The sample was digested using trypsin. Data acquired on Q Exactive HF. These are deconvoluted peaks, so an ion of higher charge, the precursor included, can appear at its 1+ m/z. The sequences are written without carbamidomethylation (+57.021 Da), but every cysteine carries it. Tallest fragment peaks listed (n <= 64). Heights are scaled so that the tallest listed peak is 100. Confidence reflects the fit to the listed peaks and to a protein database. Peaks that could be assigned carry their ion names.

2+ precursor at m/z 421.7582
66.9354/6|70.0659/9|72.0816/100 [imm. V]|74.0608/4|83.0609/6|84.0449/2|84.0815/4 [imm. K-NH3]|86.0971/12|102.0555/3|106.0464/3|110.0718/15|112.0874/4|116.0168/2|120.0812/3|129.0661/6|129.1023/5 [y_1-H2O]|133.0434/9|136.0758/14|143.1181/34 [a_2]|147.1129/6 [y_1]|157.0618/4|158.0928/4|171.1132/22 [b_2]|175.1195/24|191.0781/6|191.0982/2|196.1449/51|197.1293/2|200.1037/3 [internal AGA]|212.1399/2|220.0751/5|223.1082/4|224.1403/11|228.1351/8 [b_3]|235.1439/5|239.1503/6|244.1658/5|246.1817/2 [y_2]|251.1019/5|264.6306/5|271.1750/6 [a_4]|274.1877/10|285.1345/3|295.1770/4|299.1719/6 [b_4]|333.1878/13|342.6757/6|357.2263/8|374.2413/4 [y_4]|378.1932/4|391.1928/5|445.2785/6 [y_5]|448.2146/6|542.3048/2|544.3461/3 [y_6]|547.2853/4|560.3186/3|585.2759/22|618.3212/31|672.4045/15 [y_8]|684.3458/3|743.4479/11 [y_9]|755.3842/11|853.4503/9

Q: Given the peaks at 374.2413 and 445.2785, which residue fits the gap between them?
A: The spacing of 71.0372 matches alanine (A), whose residue mass is 71.0371.

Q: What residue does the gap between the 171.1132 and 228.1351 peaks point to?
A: Here the gap is 57.0219, a match for glycine (G) with its residue mass of 57.0215.

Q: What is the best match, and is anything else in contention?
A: VAGAVAGAVK
Confidence: firm, 99%
Could also be: none in contention

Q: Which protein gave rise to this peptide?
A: NAD-dependent malic enzyme (SRIMR7_25460, A0ABY3Z5E4), residues 452 to 461.